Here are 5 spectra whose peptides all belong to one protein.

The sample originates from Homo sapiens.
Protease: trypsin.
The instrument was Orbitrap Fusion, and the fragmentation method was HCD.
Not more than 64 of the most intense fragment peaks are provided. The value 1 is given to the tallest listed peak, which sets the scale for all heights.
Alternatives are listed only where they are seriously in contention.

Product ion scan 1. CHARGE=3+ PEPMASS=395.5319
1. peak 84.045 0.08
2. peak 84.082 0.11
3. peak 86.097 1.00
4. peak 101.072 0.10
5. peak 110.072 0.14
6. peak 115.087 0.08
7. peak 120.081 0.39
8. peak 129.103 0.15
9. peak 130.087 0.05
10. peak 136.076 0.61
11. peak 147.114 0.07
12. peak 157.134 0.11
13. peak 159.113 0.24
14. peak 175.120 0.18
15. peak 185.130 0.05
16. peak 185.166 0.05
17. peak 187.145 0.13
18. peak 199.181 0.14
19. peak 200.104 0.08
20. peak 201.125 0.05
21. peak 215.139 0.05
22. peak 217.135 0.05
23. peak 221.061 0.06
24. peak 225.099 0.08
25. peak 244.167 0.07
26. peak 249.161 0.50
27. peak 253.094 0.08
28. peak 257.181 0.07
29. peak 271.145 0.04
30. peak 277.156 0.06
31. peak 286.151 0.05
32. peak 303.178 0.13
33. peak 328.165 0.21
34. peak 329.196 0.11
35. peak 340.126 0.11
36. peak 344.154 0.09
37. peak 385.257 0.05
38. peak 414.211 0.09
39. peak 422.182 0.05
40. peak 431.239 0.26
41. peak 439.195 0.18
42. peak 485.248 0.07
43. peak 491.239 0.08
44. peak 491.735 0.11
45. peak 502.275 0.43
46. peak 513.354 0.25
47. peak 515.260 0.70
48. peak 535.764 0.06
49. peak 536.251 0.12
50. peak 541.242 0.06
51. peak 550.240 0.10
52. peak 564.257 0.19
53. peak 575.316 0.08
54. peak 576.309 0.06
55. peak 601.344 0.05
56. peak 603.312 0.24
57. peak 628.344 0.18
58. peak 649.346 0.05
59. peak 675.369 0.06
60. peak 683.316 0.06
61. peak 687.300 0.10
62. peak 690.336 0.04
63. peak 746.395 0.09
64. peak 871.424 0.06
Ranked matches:
  VSHDPFAQQR - 99%
Ion assignments:
| m/z | ion |
|---|---|
| 84.05 | imm Q-NH3 |
| 101.07 | imm Q |
| 110.07 | imm H |
| 120.08 | imm F |
| 159.11 | a2 |
| 175.12 | y1 |
| 286.15 | y2-NH3 |
| 303.18 | y2 |
| 328.17 | AQQ internal |
| 340.13 | SHD internal |
| 414.21 | y3-NH3 |
| 431.24 | y3 |
| 439.20 | b4 |
| 485.25 | y4-NH3 |
| 491.24 | y8-NH3²⁺ |
| 502.28 | y4 |
| 536.25 | b5 |
| 649.35 | y5 |
| 683.32 | b6 |
| 746.40 | y6 |

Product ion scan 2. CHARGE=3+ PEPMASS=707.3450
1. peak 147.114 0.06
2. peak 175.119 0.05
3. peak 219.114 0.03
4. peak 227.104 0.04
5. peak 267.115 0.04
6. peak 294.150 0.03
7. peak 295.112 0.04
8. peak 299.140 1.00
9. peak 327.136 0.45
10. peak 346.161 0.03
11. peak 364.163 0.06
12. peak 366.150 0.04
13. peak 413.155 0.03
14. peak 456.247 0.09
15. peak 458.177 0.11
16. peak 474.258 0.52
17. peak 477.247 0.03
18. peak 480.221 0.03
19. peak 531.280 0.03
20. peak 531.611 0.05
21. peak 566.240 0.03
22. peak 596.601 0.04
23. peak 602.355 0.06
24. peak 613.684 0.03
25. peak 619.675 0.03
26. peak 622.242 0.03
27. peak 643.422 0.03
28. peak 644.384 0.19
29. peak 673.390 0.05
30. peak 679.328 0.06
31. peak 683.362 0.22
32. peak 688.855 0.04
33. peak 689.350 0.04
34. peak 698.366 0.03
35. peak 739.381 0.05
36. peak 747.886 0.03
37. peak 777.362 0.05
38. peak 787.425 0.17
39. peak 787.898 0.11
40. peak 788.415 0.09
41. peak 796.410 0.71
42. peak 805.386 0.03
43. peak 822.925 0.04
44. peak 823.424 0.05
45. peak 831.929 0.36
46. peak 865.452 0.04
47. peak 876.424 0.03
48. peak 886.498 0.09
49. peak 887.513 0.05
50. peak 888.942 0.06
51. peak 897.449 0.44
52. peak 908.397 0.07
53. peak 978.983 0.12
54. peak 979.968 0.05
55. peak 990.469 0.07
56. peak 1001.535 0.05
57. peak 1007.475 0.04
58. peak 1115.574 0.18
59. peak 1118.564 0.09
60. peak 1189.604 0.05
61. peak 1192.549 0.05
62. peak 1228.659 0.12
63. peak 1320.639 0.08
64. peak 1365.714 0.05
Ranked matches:
  YYMAPEHLNDVNAKPTEK - 99%
Ion assignments:
| m/z | ion |
|---|---|
| 147.11 | y1 |
| 227.10 | PE internal |
| 267.12 | YM-CO internal |
| 295.11 | YM internal |
| 299.14 | a2 |
| 327.14 | b2 |
| 364.16 | PEH internal |
| 366.15 | YMA internal |
| 456.25 | y4-H2O |
| 458.18 | b3 |
| 474.26 | y4 |
| 477.25 | PEHL internal |
| 480.22 | HLND internal |
| 602.36 | y5 |
| 673.39 | y6 |
| 683.36 | y12²⁺ |
| 747.89 | y13²⁺ |
| 787.90 | y14-NH3²⁺ |
| 796.41 | y14²⁺ |
| 822.93 | y15-H2O²⁺ |
| 823.42 | y15-NH3²⁺ |
| 831.93 | y15²⁺ |
| 886.50 | y8 |
| 888.94 | y16-NH3²⁺ |
| 897.45 | y16²⁺ |
| 978.98 | y17²⁺ |
| 1001.54 | y9 |
| 1115.57 | y10 |
| 1228.66 | y11 |
| 1365.71 | y12 |

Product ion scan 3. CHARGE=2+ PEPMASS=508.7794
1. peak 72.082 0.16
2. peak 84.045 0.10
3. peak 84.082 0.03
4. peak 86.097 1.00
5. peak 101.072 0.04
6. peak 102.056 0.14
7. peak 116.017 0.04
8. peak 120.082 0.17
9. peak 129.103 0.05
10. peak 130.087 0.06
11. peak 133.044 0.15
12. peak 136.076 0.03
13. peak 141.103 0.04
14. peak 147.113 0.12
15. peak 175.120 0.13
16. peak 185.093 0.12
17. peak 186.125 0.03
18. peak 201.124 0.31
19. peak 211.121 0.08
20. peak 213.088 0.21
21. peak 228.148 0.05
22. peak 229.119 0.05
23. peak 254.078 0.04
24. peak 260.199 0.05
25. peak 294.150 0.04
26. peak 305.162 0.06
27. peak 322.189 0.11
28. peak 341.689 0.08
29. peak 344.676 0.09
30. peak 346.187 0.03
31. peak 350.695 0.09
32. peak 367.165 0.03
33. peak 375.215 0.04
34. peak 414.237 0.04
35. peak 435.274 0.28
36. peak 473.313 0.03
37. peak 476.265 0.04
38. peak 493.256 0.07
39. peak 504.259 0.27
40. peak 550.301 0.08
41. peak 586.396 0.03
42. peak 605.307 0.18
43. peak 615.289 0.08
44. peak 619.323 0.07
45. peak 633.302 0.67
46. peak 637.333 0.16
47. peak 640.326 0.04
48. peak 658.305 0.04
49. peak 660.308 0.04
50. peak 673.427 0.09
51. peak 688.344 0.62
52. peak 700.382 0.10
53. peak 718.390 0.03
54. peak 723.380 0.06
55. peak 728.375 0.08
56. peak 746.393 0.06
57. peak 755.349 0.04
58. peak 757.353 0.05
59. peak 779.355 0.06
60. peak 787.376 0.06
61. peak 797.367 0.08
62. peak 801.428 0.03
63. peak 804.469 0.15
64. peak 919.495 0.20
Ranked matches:
  PDMSLNVIK - 99%
Ion assignments:
| m/z | ion |
|---|---|
| 72.08 | imm V |
| 84.08 | imm K-NH3 |
| 86.10 | imm L/I |
| 129.10 | y1-H2O |
| 130.09 | y1-NH3 |
| 147.11 | y1 |
| 185.09 | a2 |
| 213.09 | b2 |
| 260.20 | y2 |
| 414.24 | SLNV internal |
| 473.31 | y4 |
| 586.40 | y5 |
| 673.43 | y6 |
| 757.35 | b7 |
| 804.47 | y7 |
| 919.50 | y8 |

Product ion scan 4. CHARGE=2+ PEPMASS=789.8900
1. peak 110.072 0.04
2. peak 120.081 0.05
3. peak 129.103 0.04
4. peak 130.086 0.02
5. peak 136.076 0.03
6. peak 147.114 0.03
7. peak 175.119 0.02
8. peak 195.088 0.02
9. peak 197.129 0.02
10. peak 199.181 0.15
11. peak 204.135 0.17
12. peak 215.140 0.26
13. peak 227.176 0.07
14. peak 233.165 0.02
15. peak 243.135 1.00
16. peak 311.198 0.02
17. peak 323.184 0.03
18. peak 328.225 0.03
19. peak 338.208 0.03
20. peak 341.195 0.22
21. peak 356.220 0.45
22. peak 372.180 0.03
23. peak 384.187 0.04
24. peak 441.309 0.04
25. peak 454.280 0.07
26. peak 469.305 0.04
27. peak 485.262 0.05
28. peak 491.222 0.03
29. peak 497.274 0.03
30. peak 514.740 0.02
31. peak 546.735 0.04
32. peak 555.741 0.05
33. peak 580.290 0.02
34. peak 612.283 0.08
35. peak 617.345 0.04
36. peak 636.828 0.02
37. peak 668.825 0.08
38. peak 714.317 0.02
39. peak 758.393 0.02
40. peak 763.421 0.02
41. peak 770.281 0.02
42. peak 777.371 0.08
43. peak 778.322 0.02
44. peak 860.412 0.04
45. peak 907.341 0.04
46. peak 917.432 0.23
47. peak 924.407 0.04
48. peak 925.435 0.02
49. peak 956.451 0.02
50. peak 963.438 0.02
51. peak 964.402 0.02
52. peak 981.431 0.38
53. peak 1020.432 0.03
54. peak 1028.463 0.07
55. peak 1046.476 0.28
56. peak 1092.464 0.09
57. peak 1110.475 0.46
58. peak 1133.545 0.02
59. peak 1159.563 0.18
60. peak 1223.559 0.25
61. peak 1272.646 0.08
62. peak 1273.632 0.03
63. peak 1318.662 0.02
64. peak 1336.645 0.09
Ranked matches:
  LEIIEGM[Oxidation]C[Carbamidomethyl]YLHGK - 99%
Ion assignments:
| m/z | ion |
|---|---|
| 110.07 | imm H |
| 129.10 | y1-H2O |
| 130.09 | y1-NH3 |
| 136.08 | imm Y |
| 147.11 | y1 |
| 195.09 | HG internal |
| 199.18 | II-CO internal |
| 204.14 | y2 |
| 215.14 | a2 |
| 227.18 | II internal |
| 243.14 | b2 |
| 323.18 | y3-H2O |
| 328.23 | a3 |
| 338.21 | b3-H2O |
| 341.20 | y3 |
| 356.22 | b3 |
| 441.31 | a4 |
| 454.28 | y4 |
| 469.31 | b4 |
| 485.26 | EIIE internal |
| 491.22 | y8²⁺ |
| 546.74 | y9-H2O²⁺ |
| 555.74 | y9²⁺ |
| 612.28 | y10²⁺ |
| 617.35 | y5 |
| 636.83 | y11-CH4SO²⁺ |
| 668.83 | y11²⁺ |
| 777.37 | y6 |
| 860.41 | y7-CH4SO |
| 917.43 | y8-CH4SO |
| 924.41 | y7 |
| 964.40 | y8-NH3 |
| 981.43 | y8 |
| 1046.48 | y9-CH4SO |
| 1092.46 | y9-H2O |
| 1110.48 | y9 |
| 1159.56 | y10-CH4SO |
| 1223.56 | y10 |
| 1272.65 | y11-CH4SO |
| 1336.65 | y11 |

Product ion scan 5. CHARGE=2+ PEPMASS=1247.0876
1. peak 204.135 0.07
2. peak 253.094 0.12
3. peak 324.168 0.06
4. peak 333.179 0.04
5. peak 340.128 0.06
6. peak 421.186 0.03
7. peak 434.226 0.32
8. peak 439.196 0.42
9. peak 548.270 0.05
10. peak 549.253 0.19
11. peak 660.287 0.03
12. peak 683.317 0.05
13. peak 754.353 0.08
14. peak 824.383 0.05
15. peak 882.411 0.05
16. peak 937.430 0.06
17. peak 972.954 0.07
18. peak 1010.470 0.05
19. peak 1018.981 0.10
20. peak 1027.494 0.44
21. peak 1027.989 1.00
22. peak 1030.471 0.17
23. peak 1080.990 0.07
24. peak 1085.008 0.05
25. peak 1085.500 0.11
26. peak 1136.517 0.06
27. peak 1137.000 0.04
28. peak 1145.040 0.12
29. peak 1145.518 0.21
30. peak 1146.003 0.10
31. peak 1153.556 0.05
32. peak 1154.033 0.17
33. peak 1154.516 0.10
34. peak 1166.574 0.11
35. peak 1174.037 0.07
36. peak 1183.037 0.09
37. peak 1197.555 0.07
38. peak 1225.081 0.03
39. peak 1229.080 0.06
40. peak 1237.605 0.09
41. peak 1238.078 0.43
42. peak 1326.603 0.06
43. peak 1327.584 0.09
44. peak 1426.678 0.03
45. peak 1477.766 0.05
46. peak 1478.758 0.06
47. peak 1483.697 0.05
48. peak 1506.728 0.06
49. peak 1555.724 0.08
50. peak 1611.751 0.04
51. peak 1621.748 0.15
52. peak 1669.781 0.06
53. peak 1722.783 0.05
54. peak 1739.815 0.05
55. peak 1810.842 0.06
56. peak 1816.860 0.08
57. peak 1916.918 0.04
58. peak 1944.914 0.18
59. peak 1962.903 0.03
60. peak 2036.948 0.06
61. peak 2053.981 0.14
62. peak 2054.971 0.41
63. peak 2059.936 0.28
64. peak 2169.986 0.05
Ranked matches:
  VSHDPFAQQRPYENFQN[Deamidated]TEGK - 99%
Ion assignments:
| m/z | ion |
|---|---|
| 204.14 | y2 |
| 253.09 | HD internal |
| 324.17 | b3 |
| 333.18 | y3 |
| 340.13 | SHD internal |
| 421.19 | b4-H2O |
| 434.23 | y4 |
| 439.20 | b4 |
| 549.25 | y5 |
| 660.29 | y6-NH3 |
| 683.32 | b6 |
| 754.35 | b7 |
| 824.38 | y7 |
| 882.41 | b8 |
| 972.95 | b16²⁺ |
| 1010.47 | b9 |
| 1018.98 | y17-H2O²⁺ |
| 1027.99 | y17²⁺ |
| 1030.47 | b17²⁺ |
| 1080.99 | b18²⁺ |
| 1085.50 | y18²⁺ |
| 1136.52 | b19-H2O²⁺ |
| 1137.00 | b19-NH3²⁺ |
| 1145.04 | y19-H2O²⁺ |
| 1145.52 | b19²⁺ |
| 1154.03 | y19²⁺ |
| 1166.57 | b10 |
| 1174.04 | b20²⁺ |
| 1197.56 | y20²⁺ |
| 1238.08 | precursor-H2O²⁺ |
| 1327.58 | y11 |
| 1426.68 | b12 |
| 1483.70 | y12 |
| 1555.72 | b13 |
| 1611.75 | y13 |
| 1669.78 | b14 |
| 1722.78 | y14-NH3 |
| 1739.82 | y14 |
| 1810.84 | y15 |
| 1816.86 | b15 |
| 1916.92 | a16 |
| 1944.91 | b16 |
| 2036.95 | y17-H2O |
| 2054.97 | y17 |
| 2059.94 | b17 |
| 2169.99 | y18 |

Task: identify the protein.
Receptor-interacting serine/threonine-protein kinase 1 (RIPK1, Q13546).

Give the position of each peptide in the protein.
PDMSLNVIK (3-11), LEIIEGMCYLHGK (120-132), YYMAPEHLNDVNAKPTEK (191-208), VSHDPFAQQR (415-424), VSHDPFAQQRPYENFQNTEGK (415-435).

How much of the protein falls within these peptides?
They cover 9% of the protein, 61 of its 671 residues.